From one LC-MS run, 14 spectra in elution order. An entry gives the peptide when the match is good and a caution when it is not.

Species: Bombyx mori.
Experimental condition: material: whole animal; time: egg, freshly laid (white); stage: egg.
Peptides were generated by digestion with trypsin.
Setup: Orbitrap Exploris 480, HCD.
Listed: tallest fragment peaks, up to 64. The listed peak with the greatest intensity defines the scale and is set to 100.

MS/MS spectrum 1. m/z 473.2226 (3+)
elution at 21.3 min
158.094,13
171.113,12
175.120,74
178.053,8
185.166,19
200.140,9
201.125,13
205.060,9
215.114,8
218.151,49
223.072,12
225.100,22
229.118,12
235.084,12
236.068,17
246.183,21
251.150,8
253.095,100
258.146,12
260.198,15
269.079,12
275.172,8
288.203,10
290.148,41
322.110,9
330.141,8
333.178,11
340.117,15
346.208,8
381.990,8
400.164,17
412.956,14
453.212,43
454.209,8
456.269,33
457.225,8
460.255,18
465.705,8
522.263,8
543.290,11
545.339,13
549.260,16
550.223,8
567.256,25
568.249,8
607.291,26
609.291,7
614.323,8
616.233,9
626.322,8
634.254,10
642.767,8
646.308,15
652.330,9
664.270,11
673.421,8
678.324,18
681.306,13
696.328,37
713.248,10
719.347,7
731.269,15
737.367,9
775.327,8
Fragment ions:
175.120  y1
453.212  y3
290.148  y2
567.256  y4
185.166  a2
158.094  y1-NH3
681.306  y5
664.270  y5-NH3
737.367  b6
330.141  internal SQN
522.263  b4
550.223  y4-NH3
719.347  b6-H2O
609.291  b5
Leading candidate: VIH(+57.02)DSQNNYDR
How sure: very low
Also possible: (+57.02)-VIHDSQNNYDR (very low); VIHD(+57.02)SQNNYDR (very low)

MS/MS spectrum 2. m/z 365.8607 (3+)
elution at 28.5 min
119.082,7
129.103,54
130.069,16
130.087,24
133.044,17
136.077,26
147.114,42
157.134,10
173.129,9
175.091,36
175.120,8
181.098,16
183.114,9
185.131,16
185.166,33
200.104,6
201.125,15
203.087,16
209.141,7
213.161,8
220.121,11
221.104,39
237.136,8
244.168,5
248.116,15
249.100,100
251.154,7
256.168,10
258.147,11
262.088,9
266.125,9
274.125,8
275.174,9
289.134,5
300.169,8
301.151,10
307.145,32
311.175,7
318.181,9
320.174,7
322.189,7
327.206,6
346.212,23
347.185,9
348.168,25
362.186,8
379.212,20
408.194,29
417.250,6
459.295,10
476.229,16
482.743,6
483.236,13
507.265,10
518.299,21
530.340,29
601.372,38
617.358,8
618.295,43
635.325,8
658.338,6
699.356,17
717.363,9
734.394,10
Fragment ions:
129.103  y1-H2O
618.295  y5
147.114  y1
307.145  y2
408.194  y3
348.168  internal HVQ(-17.03)
130.087  y1-NH3
379.212  b3
133.044  imm(C(cam))
699.356  y6-H2O
476.229  internal QHVQ(-17.03)
483.236  y8-NH3^2+
507.265  y4
717.363  y6
362.186  b3-NH3
482.743  y8-H2O^2+
289.134  y2-H2O
Leading candidate: IQHVQ(-17.03)VTC(+57.02)K
How sure: low
Also possible: IQ(-17.03)HVQVTC(+57.02)K (very low)

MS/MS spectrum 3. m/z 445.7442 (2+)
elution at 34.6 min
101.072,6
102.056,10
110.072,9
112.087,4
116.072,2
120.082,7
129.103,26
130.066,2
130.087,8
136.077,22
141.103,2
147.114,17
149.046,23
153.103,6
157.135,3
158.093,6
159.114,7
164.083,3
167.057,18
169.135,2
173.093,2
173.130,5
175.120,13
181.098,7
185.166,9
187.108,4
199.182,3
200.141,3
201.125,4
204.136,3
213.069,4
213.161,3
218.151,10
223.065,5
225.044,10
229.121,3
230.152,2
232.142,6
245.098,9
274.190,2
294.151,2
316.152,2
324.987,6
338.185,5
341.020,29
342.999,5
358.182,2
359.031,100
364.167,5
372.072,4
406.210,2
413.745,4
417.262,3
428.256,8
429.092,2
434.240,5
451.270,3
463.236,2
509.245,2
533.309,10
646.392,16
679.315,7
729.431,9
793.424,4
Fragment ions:
646.392  y6
175.120  y1
533.309  y5
245.098  b2
729.431  y7-CH4SO
181.098  b2-CH4SO
158.093  y1-NH3
434.240  y4
793.424  y7
112.087  imm(R-NH3)
413.745  precursor-CH4SO^2+
358.182  b3
Leading candidate: PM(+15.99)IVASTR
How sure: high
Calculated mass: 889.4691 Da

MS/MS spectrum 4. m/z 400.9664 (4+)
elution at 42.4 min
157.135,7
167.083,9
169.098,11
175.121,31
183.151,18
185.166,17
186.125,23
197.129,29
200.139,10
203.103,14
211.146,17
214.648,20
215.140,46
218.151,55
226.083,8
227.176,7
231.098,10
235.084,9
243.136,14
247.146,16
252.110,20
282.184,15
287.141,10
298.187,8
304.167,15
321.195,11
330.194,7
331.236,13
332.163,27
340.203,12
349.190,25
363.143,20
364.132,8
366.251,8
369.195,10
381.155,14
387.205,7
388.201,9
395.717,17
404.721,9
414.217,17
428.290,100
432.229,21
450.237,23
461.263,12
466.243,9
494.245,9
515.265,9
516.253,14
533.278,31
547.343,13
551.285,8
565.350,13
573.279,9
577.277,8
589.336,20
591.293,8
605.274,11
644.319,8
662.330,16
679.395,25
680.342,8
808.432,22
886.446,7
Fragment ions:
428.290  y4
218.151  y2
215.140  internal EL-CO
533.278  b4-H2O
332.163  b2-NH3
349.190  b2
679.395  y6
450.237  b3
186.125  b1
808.432  y7
432.229  b3-H2O
252.110  internal NH
214.648  y4^2+
363.143  internal ENH-H2O
183.151  internal PL-CO
395.717  y7-H2O^2+
211.146  internal PL
282.184  internal PLA
243.136  internal EL
381.155  internal ENH
203.103  internal TT
331.236  y3
565.350  y5
340.203  y6^2+
461.263  y8^2+
321.195  a2
200.139  y2-H2O
231.098  internal TE
404.721  y7^2+
388.201  b6-H2O^2+
551.285  b4
Leading candidate: (+57.02)-KYTTELENHPLAK
How sure: low
Also possible: K(+57.02)YTTELENHPLAK (very low)

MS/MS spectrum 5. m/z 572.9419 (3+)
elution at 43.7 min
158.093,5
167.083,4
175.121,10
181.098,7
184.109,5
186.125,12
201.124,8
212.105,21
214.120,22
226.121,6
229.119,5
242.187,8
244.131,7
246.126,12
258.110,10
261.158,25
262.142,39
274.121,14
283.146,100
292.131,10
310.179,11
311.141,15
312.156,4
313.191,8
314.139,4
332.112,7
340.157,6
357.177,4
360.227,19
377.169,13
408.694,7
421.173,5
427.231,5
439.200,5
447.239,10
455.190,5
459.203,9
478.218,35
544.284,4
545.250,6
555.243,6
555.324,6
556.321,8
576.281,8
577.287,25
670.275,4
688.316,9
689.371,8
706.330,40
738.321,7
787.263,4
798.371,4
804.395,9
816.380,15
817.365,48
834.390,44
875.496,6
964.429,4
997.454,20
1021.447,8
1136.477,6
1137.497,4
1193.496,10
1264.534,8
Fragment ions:
310.179  y2
447.239  y3
1193.496  y10
804.395  y6
1021.447  y8
576.281  y4
1264.534  y11
242.187  b2
689.371  y5
738.321  y13^2+
1136.477  y9
964.429  y7
Leading candidate: LKPNAGN(+0.98)GC(+57.02)DLEHYK
How sure: high
Calculated mass: 1715.7937 Da
Protein: Nuclear migration protein nudC (692957, Q2F5N8)
Species: Bombyx mori

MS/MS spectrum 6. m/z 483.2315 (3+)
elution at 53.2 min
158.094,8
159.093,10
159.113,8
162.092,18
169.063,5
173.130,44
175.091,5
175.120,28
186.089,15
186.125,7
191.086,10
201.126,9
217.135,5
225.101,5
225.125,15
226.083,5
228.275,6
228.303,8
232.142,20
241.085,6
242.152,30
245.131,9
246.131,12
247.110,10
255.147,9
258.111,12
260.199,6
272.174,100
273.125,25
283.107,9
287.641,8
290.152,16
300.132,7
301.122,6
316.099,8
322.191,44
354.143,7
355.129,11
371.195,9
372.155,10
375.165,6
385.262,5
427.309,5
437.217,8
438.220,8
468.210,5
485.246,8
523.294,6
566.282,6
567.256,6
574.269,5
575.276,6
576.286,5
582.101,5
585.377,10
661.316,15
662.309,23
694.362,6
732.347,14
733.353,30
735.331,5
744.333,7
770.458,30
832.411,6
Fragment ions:
322.191  y2
175.120  y1
290.152  a2
661.316  y5
732.347  y6
158.094  y1-NH3
287.641  y4^2+
437.217  y3
300.132  b2-H2O
301.122  b2-NH3
375.165  b3
574.269  y4
Leading candidate: (+26.02)-QYGQNVASHDFR
How sure: moderate

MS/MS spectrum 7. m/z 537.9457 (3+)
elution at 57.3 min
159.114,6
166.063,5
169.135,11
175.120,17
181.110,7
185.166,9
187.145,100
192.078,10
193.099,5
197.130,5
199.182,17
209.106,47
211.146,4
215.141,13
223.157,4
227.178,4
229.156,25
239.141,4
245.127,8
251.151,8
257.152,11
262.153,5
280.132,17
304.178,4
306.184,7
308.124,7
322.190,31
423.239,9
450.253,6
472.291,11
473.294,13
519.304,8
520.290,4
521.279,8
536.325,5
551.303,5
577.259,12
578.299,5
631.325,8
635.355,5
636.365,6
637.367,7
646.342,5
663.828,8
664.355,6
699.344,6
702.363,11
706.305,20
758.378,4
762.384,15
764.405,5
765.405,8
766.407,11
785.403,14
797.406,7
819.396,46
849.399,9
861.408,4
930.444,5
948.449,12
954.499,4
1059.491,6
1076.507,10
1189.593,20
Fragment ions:
187.145  a2
819.396  y9
322.190  internal LAH
1189.593  y12
762.384  y8
215.141  b2
948.449  y10
1076.507  y11
423.239  b4
663.828  y13^2+
1059.491  y11-NH3
699.344  y14^2+
578.299  y6
197.130  b2-H2O
930.444  y10-H2O
536.325  b5
Leading candidate: TLAHLQEGPSS(-18.01)GSAFK
How sure: low
Also possible: TLAHLQEGPSSGS(-18.01)AFK (low); TLAHLQEGPS(-18.01)SGSAFK (very low)

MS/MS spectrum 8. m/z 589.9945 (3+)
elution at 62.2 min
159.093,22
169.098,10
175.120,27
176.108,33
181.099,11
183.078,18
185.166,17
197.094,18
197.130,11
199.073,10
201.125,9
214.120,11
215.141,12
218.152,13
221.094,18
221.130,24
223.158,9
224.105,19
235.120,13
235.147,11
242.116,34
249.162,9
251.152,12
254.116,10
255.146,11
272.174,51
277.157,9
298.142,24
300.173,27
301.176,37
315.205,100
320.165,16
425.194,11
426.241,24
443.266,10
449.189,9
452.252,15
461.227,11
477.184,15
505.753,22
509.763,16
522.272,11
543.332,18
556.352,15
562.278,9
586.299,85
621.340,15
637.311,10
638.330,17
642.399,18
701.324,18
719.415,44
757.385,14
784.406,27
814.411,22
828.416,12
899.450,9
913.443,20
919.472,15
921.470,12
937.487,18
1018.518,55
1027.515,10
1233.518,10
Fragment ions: no assignments
Leading candidate: none found

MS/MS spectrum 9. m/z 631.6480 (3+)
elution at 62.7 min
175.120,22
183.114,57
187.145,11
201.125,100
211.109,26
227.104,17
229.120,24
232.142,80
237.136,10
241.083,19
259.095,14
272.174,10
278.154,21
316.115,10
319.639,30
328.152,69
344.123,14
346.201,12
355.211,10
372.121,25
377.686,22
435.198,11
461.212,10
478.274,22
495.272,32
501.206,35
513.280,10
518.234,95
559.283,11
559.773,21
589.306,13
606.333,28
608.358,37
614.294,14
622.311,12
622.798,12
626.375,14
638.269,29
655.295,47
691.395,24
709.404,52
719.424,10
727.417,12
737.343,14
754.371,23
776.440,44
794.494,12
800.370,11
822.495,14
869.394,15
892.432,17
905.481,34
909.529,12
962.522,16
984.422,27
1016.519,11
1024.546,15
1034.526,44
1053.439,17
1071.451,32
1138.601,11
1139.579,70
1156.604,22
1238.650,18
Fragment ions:
201.125  internal LS
518.234  y5
232.142  y2
1139.579  b11
328.152  y6^2+
183.114  internal LS-H2O
709.404  b7-H2O
655.295  y6
608.358  b6-H2O
501.206  y5-NH3
495.272  b5-H2O
319.639  y6-NH3^2+
638.269  y6-NH3
754.371  y7
377.686  y7^2+
175.120  y1
1238.650  b12
1053.439  y10
1024.546  b10
869.394  y8
737.343  y7-NH3
822.495  b8-H2O
344.123  internal GNDG
909.529  b9-H2O
727.417  b7
435.198  y8^2+
355.211  b7-H2O^2+
513.280  b5
461.212  y4
237.136  internal VH
Leading candidate: RDGLALTLSN(-17.03)DVHGNDGR
How sure: moderate

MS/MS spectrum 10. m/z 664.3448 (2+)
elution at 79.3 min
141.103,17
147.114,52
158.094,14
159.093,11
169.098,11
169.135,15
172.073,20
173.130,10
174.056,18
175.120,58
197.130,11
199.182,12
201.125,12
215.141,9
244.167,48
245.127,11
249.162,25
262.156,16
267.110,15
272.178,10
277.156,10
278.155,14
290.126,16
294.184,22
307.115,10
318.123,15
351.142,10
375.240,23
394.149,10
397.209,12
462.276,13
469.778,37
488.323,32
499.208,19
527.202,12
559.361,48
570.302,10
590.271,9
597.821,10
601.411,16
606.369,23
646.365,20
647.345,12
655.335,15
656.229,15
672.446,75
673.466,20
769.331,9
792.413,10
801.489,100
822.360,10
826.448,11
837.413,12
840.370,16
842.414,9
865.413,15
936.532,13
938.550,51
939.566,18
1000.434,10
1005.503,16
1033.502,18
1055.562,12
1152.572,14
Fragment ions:
801.489  y7
672.446  y6
175.120  y1
938.550  y8
559.361  y5
469.778  y8^2+
488.323  y4
375.240  y3
172.073  b2
499.208  a4
262.156  y2
840.370  b7
267.110  internal HE
655.335  precursor-H2O^2+
158.094  y1-NH3
201.125  internal LS
527.202  b4
245.127  y2-NH3
159.093  imm(W)
173.130  internal LS-CO
570.302  y9-NH3^2+
822.360  b7-H2O
769.331  b6
Leading candidate: GNW(+31.99)HELAILSR
How sure: high
Calculated mass: 1326.6680 Da

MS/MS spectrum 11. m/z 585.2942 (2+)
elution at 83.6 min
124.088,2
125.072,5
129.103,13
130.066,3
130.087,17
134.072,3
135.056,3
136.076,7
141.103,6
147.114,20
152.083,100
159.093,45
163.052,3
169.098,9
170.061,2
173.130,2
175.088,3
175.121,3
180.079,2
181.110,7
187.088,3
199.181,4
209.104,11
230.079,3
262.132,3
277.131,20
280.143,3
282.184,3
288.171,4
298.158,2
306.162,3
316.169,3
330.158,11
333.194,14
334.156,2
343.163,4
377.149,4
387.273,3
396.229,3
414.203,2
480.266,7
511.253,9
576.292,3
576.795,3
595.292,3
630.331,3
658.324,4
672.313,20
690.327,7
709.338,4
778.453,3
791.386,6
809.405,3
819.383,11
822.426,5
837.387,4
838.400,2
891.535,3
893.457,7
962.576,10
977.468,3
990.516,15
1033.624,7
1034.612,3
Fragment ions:
152.083  a1
159.093  imm(W)
672.313  b6-H2O
147.114  y1
277.131  b2
130.087  y1-NH3
990.516  y8
333.194  y2
129.103  y1-H2O
819.383  b7-H2O
330.158  b3-H2O
511.253  internal PALND
169.098  internal PA
690.327  b6
480.266  y3
893.457  y7
141.103  internal PA-CO
822.426  y6
709.338  y5
377.149  internal NDF
837.387  b7
343.163  internal LND
658.324  internal PALNDF
396.229  internal PALN
316.169  y2-NH3
306.162  internal FW-CO
576.795  precursor-H2O^2+ isotope
576.292  precursor-H2O^2+
595.292  y4
282.184  internal PAL
230.079  internal ND
809.405  a7
414.203  internal ALND
180.079  b1
334.156  internal FW
Leading candidate: (+42.01)-HPALNDFWK
How sure: high
Calculated mass: 1168.5665 Da
Protein: Egg-specific protein (693022, Q17219)
Species: Bombyx mori

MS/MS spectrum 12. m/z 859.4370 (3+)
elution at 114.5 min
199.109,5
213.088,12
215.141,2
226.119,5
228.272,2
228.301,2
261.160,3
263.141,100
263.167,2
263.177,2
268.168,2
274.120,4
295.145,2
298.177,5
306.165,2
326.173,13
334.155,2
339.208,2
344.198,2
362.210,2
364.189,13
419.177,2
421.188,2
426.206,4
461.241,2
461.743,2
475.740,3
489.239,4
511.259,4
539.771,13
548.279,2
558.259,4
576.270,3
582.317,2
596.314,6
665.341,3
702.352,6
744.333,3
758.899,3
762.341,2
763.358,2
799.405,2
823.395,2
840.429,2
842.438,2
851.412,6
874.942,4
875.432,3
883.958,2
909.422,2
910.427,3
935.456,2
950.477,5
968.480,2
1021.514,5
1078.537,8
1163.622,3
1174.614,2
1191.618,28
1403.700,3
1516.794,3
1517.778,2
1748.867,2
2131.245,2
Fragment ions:
263.141  y2
1191.618  b12
326.173  internal LPD
364.189  y3
539.771  b11^2+
213.088  internal PD
1078.537  b11
702.352  b14^2+
596.314  b12^2+
851.412  b8
950.477  b9
1021.514  b10
199.109  internal TP
426.206  b8^2+
511.259  b10^2+
489.239  internal PDIY
874.942  b17-H2O^2+
274.120  internal SW
1163.622  a12
576.270  internal PDIYS
665.341  b6
1403.700  b14
758.899  b15^2+
475.740  b9^2+
1516.794  b15
261.160  internal FI
875.432  b17-NH3^2+
421.188  internal SWF
840.429  b16^2+
362.210  internal FIT
215.141  internal IT
334.155  internal WF
306.165  internal WF-CO
339.208  b3-NH3
1748.867  b17-H2O
268.168  internal GLP
968.480  b18-NH3^2+
344.198  internal FIT-H2O
Leading candidate: K(+57.02)AVGHDGEVAGLPDIYSWFITPF
How sure: very low
Also possible: (+57.02)-KAVGHDGEVAGLPDIYSWFITPF (very low); KAVGH(+57.02)DGEVAGLPDIYSWFITPF (very low)

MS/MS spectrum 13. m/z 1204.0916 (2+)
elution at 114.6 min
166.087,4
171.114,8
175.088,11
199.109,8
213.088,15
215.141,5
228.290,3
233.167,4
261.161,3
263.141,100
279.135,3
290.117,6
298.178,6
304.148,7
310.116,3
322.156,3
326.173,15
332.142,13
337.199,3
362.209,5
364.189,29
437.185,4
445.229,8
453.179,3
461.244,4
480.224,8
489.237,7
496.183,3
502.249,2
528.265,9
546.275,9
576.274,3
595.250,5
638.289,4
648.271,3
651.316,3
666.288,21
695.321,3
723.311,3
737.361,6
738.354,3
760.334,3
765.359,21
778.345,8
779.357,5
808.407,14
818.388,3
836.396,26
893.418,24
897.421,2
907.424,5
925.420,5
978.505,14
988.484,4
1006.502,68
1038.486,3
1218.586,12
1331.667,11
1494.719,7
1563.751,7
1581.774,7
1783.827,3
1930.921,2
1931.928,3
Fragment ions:
263.141  y2
1006.502  b11
364.189  y3
836.396  b9
893.418  b10
666.288  b7
765.359  b8
326.173  internal LPD
213.088  internal PD
808.407  y6-H2O
978.505  a11
1218.586  b13
1331.667  b14
480.224  b5
778.345  internal PDIYSW(+15.99)
171.114  b2
199.109  internal TP
489.237  internal PDIY
1563.751  b16-H2O
1581.774  b16
290.117  internal SW(+15.99)
737.361  a8
215.141  internal IT
362.209  internal FIT
437.185  internal SW(+15.99)F
988.484  b11-H2O
233.167  internal FI-CO
166.087  y1
453.179  internal YSW(+15.99)
310.116  internal GHD
576.274  internal PDIYS
1931.928  b18 isotope
818.388  b9-H2O
261.161  internal FI
1783.827  b17
1930.921  b18
Leading candidate: AVGHDGEVAGLPDIYSW(+15.99)FITPF
How sure: high
Calculated mass: 2406.1532 Da

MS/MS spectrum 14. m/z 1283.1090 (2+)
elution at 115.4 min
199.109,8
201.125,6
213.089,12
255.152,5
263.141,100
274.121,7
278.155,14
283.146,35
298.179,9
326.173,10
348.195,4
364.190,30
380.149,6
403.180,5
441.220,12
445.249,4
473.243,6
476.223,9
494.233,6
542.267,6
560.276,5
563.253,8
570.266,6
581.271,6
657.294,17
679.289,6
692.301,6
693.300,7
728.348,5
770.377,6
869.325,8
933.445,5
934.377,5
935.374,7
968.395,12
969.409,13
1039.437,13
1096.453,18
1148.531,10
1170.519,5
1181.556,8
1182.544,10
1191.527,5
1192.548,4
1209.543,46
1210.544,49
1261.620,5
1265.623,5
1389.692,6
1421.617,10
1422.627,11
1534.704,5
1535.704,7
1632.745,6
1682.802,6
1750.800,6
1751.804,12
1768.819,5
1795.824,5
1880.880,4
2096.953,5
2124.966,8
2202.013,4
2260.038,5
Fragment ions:
657.294  y5
278.155  y2
441.220  y3
1751.804  y14-NH3 isotope
1148.531  y9
2124.966  b18
935.374  b8
570.266  y4
1750.800  y14-NH3
770.377  y6
1389.692  y11
1632.745  b14
933.445  y7
1261.620  y10
1795.824  b15
348.195  b3
Leading candidate: LFSFSESDLQQLSQYISEYMK, carrying a sodium ion in place of a proton (+21.982 Da) at an undetermined site
How sure: high